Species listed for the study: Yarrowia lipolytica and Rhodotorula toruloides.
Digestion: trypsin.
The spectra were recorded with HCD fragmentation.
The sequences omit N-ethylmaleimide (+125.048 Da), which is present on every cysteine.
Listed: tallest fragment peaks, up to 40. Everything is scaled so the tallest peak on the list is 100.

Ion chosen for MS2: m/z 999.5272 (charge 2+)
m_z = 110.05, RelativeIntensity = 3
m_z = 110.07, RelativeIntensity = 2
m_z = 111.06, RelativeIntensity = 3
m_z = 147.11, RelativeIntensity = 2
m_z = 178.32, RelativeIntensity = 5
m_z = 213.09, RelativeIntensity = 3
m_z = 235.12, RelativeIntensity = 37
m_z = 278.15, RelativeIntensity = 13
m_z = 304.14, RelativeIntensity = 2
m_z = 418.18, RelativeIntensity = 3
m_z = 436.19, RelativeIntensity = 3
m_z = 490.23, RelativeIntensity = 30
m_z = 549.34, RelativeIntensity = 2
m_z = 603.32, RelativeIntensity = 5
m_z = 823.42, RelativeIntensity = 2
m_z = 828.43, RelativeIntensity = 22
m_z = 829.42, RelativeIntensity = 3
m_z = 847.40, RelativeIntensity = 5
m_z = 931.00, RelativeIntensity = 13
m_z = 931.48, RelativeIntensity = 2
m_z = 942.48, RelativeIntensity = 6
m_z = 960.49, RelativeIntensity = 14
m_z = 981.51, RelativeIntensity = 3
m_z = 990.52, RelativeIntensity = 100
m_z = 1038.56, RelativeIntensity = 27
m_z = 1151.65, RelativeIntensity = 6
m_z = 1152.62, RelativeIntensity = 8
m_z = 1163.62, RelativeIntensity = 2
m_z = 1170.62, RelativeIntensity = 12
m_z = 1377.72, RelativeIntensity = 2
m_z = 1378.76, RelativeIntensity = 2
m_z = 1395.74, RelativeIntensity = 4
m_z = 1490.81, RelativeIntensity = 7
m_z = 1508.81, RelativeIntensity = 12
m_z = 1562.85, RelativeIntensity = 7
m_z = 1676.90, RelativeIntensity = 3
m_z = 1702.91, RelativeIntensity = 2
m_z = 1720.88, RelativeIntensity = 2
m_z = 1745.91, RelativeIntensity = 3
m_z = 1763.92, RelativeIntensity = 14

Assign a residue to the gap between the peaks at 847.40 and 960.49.
For a gap of 113.09, the match is leucine or isoleucine (L/I), with residue mass 113.08.

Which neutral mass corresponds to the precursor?
The neutral mass is 1997.040 Da, from (m/z − 1.00728) × 2.

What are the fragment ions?
110.07 -> immonium H; 147.11 -> y1; 213.09 -> internal PD; 235.12 -> b2; 278.15 -> y2; 304.14 -> b3-H2O; 418.18 -> b4-H2O; 436.19 -> b4; 490.23 -> y4; 549.34 -> internal PLPGAL; 603.32 -> y5; 828.43 -> y8; 847.40 -> b8; 931.00 -> y18²⁺; 942.48 -> b9-H2O; 960.49 -> b9; 990.52 -> parent-H2O²⁺; 1038.56 -> y10; 1151.65 -> y11; 1152.62 -> b11-H2O; 1170.62 -> b11; 1377.72 -> b14-H2O; 1395.74 -> b14; 1490.81 -> b15-H2O; 1508.81 -> b15; 1562.85 -> y15; 1676.90 -> y16; 1745.91 -> y17-H2O; 1763.92 -> y17

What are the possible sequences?
HPSNPSNLLPLPGALPDMK
Assignment confidence: 99%

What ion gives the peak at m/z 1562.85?
That's y15 at m/z 1562.85, in other words the last 15 residues (PSNLLPLPGALPDMK), charge 1+.

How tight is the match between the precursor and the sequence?
From the calculated m/z, 999.5275, an error of -0.3 ppm follows.